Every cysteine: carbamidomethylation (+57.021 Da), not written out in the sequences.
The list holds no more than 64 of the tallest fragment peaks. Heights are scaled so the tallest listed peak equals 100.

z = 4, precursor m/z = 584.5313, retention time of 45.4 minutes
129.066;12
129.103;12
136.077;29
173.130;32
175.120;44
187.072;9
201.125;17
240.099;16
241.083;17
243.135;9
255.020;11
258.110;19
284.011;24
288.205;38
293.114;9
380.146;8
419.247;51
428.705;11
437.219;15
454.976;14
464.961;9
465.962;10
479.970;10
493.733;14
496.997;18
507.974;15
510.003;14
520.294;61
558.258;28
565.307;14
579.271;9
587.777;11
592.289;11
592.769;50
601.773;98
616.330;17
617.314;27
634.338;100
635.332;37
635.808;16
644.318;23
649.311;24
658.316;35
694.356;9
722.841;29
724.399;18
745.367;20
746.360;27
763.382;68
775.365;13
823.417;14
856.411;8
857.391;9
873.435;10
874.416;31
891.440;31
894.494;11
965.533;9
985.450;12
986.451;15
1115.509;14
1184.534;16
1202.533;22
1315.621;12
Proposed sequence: ADKLHEEYESLEQENTMLR
Conf.: 99%
Also possible: -
Modified residues: none; Molecular formula: C98H155N27O37S; Precursor mass error: +7.0 ppm; Intensity explained: 73%; Backbone bonds with an ion: 14 of 18; Protein match: Basic leucine zipper transcriptional factor ATF-like 3 (BATF3, Q9NR55); Position in protein: 60-78; Organism: Homo sapiens; Measured neutral mass: 2334.096 Da; Residues whose order the peaks leave open: A1-D2, K3-H5, E7-Y8
Annotation:
136.08,Y immonium
173.13,internal-SL-CO
175.12,y1
187.07,b2
201.13,internal-SL
240.10,internal-EQ-H2O
243.14,internal-LE
258.11,internal-EQ
288.21,y2
293.11,internal-EY
380.15,internal-YES
419.25,y3
437.22,y7-H2O 2+
493.73,b8 2+
520.29,y4
558.26,b9 2+
565.31,b5
592.77,b10-H2O 2+
601.77,b10 2+
616.33,y5-H2O
617.31,y5-NH3
634.34,y5
649.31,b11-H2O 2+
658.32,b11 2+
694.36,b6
722.84,b12 2+
745.37,y6-H2O
746.36,y6-NH3
763.38,y6
873.44,y7-H2O
874.42,y7-NH3
891.44,y7
1115.51,b9
1184.53,b10-H2O
1202.53,b10
1315.62,b11

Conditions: The sample material stems from Homo sapiens. Protease for the digest: trypsin. Fragmented using HCD.